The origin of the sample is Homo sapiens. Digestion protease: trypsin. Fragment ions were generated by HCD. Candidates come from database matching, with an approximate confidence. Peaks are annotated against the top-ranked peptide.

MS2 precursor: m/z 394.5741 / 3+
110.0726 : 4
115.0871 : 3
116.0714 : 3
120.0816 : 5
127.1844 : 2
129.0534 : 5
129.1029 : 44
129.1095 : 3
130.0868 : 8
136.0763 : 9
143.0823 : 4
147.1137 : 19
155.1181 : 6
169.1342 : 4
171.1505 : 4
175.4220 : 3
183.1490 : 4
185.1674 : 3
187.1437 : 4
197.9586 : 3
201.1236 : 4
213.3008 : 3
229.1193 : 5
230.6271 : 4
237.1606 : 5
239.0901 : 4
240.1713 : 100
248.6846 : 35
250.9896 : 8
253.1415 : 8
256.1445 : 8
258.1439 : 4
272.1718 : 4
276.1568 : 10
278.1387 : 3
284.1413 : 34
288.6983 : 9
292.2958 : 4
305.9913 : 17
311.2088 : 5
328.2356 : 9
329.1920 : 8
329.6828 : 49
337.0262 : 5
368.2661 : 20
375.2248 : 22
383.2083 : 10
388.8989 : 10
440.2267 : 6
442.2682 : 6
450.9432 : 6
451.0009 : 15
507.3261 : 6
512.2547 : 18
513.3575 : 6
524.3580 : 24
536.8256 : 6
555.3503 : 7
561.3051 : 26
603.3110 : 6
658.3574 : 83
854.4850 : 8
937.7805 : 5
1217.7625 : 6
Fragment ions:
- y1+ +K, 147.11
- y2+ +E, 276.16
- y3+ +V, 375.22
- y4+ +W, 561.31
- y5+ +P, 658.36
- y5++, 329.68
- y7+ +PV, 854.49
- b3+ +KAK, 328.24
- b5+ +PV, 524.36
- b6++ +P, 311.21
- y1-H2O+, 129.10
- y1-NH3+, 130.09
- y2-H2O+, 258.14
- b5-NH3+, 507.33
- precursor-NH3+++, 388.90
- VPW internal, 383.21
- PWVE internal, 512.25
Best match: KAKPVPWVEK
Probability: 0.99
Mods: none
Theoretical neutral mass: 1180.6968 Da
Backbone bonds with an ion: 6 of 9
Order not shown by the fragments: K1-K3, P4-V5